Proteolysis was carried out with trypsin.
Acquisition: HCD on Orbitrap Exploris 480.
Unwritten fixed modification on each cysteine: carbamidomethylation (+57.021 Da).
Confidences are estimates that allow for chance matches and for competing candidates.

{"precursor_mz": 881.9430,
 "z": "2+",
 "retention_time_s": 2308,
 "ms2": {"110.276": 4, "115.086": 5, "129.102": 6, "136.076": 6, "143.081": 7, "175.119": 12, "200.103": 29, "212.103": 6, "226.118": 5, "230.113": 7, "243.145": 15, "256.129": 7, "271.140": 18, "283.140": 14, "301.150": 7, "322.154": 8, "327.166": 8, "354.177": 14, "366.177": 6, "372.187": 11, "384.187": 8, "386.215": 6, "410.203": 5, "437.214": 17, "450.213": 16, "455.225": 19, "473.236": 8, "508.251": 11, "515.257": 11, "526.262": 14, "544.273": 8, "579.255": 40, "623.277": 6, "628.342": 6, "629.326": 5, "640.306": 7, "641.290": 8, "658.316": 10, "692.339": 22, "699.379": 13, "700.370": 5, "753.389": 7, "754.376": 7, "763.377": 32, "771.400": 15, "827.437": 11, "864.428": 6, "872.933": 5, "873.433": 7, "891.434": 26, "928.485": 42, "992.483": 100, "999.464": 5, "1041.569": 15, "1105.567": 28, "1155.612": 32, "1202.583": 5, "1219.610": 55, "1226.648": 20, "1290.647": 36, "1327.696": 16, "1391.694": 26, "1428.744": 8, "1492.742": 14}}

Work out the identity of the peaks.
y(1) (175.12), y(2) (322.15), y(3) (450.21), y(4) (579.26), y(5) (692.34), y(6) (763.38), y(7) (891.43), y(8) (992.48), y(9) (1105.57), y(10) (1219.61), y(11) (1290.65), y(12) (1391.69), y(13) (1492.74), b(2) (143.08), b(3) (200.10), b(4) (271.14), b(5) (372.19), b(6) (473.24), b(7) (544.27), b(8) (658.32), b(9) (771.40), y(3)-CH4SO (386.22), y(4)-CH4SO (515.26), y(5)-CH4SO (628.34), y(6)-CH4SO (699.38), y(7)-CH4SO (827.44), y(8)-CH4SO (928.49), y(9)-CH4SO (1041.57), y(10)-CH4SO (1155.61), y(10)-NH3 (1202.58), y(11)-CH4SO (1226.65), y(12)-CH4SO (1327.70), y(13)-CH4SO (1428.74), b(5)-H2O (354.18), b(6)-H2O (455.23), b(7)-H2O (526.26), b(8)-H2O (640.31), b(8)-NH3 (641.29), b(9)-H2O (753.39), b(9)-NH3 (754.38), a(2) (115.09), a(4) (243.15), parent-H2O++ (872.93), parent-NH3++ (873.43), internal TQ-H2O (212.10), internal TQ (230.11), internal TQA-H2O (283.14), internal TQA (301.15)

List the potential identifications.
AAGATTANITQAIEQM[+15.9949]R
P(correct): 0.99
Could also be: none found